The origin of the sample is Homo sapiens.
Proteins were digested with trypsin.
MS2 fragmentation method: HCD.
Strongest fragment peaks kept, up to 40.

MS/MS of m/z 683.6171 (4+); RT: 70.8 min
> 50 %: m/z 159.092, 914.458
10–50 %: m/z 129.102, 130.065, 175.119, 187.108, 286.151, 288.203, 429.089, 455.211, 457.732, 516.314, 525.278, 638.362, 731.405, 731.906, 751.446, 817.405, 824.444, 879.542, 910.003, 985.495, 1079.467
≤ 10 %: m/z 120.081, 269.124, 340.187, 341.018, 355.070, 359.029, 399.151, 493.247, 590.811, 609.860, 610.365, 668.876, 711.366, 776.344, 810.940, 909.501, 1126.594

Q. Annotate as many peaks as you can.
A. y1 +R (175.119), y2 +L (288.203), y4 +VE (516.314), y7 +GED (817.405), y8 +P (914.458), y8²⁺ (457.732), y9 +A (985.495), y9²⁺ (493.247), b2 +ER (286.151), b5 +PAA (525.278), b6 +I (638.362), b7 +I (751.446), b8 +K (879.542), b11²⁺ +PLE (609.860), b13²⁺ +DQ (731.405), b14²⁺ +W (824.444), b16²⁺ +VA (909.501), b2-NH3 (269.124), a6 (610.365), internal PLE (340.187), internal PGED (399.151), internal PLED (455.211), imm. W (159.092), b13²⁺ 13C (731.906), b16²⁺ 13C (910.003)

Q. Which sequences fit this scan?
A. ERPAAIIKPLEDQWVAPGEDVELR
Confidence in the match: confident, 99%